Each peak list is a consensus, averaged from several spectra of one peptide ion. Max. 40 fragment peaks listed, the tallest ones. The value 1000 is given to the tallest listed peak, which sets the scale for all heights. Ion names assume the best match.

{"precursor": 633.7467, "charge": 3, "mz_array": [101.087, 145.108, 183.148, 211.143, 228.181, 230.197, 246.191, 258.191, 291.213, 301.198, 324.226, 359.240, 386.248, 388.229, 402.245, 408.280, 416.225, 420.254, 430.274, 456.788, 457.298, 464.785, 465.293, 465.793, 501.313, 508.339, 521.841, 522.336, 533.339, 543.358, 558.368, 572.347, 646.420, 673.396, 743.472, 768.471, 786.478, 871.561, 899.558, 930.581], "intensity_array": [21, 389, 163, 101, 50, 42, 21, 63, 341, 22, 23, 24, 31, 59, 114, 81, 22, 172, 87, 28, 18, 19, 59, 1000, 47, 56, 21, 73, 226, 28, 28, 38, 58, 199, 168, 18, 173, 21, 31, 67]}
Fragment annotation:
y1 +K[iTRAQ4plex]	291.213
y2 +E	420.254
y3 +L	533.339
y4 +I	646.420
y5 +P	743.472
b1 +[iTRAQ4plex]-I	258.191
b2 +T	359.240
b3 +A	430.274
b4 +I	543.358
b5^2+ +K[iTRAQ4plex]	408.280
b6 +D	930.581
b6^2+	465.793
b7^2+ +I	522.336
y2-H2O	402.245
b6-H2O^2+	456.788
a1	230.197
int. IP-CO	183.148
int. IP	211.143
int. IIP	324.226
int. K[iTRAQ4plex]D	388.229
int. IK[iTRAQ4plex]D	501.313
int. TAIK[iTRAQ4plex]	558.368
int. AIK[iTRAQ4plex]D	572.347
tag ion	145.108
First choice: [iTRAQ4plex]-ITAIK[iTRAQ4plex]DIIPILEK[iTRAQ4plex] - confident, 99%
Monoisotopic mass: 1898.2182 Da
Explained intensity: 81%
Bond coverage: 12 of 12
Source protein: Chaperonin 60 subunit alpha 1, chloroplastic (CPN60A1, P21238)
Residues: 271-283
Residues the ladder does not order: none

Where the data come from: Source species: Arabidopsis thaliana. Which fragmentation method? HCD.